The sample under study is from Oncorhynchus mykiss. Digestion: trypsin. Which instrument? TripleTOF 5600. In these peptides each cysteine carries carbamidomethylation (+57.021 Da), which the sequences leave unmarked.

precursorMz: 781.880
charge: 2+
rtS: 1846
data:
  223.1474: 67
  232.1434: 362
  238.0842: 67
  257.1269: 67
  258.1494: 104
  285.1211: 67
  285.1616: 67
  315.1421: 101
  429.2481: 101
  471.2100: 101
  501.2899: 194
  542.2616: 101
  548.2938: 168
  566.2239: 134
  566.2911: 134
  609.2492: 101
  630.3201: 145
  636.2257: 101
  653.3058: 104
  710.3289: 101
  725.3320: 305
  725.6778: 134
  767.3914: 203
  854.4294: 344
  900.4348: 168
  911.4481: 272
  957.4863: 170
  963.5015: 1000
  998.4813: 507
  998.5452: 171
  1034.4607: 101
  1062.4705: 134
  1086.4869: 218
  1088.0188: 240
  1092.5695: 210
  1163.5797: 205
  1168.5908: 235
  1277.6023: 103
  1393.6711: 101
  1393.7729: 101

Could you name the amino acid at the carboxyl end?
It is arginine (R).

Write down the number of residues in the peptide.
15 residues.

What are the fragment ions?
  232.1434 y(2)
  258.1494 a(3)
  630.3201 y(6)
  767.3914 y(7)
  963.5015 y(9)
  1062.4705 b(10)
  1163.5797 y(11)
  1277.6023 y(12)

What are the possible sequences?
DGINAEPVHEPATGR 99%

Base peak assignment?
Peak at m/z 963.5015, assigned y(9): the last 9 residues (PVHEPATGR), charge 1+.